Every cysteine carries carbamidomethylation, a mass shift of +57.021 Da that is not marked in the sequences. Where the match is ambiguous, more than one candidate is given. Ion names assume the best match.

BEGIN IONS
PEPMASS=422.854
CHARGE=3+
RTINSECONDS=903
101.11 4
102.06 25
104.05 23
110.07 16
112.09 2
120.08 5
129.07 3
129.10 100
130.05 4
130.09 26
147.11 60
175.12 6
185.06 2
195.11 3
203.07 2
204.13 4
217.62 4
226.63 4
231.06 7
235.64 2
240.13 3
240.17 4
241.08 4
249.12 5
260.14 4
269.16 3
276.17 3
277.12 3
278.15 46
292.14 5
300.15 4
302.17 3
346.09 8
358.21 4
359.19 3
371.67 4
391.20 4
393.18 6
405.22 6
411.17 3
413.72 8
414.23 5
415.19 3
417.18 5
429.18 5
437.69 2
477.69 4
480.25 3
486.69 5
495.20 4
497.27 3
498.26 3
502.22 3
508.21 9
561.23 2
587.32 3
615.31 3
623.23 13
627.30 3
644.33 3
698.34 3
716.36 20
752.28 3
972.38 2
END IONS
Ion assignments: 147.11 y1 | 278.15 y2 | 393.18 y3 | 508.21 y4 | 623.23 y5 | 752.28 y6 | 129.10 b2++ | 644.33 b5 | 437.69 b7++ | 495.20 b8++ | 130.09 y1-NH3 | 260.14 y2-H2O | 240.17 b2-NH3 | 497.27 b4-H2O | 627.30 b5-NH3 | 371.67 b6-NH3++ | 429.18 b7-NH3++ | 972.38 b8-NH3 | 486.69 b8-NH3++ | 101.11 a1 | 417.18 parent-NH3+++ | 203.07 DD-CO internal | 231.06 DD internal | 346.09 DDD internal | 102.06 immonium E | 104.05 immonium M
Call: KKEEEDDDMK
Confidence: 99%
Modified residues: none; Elemental formula: C50H83N13O23S; Monoisotopic mass: 1265.5445 Da; Intensity explained: 69%; Precursor neutral mass: 1265.540 Da; Order taken from the database: none

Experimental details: Organism: Homo sapiens. Sample conditions: material: cell line; strain: TYKNUCP. Digest: trypsin. Method used for fragmentation: HCD.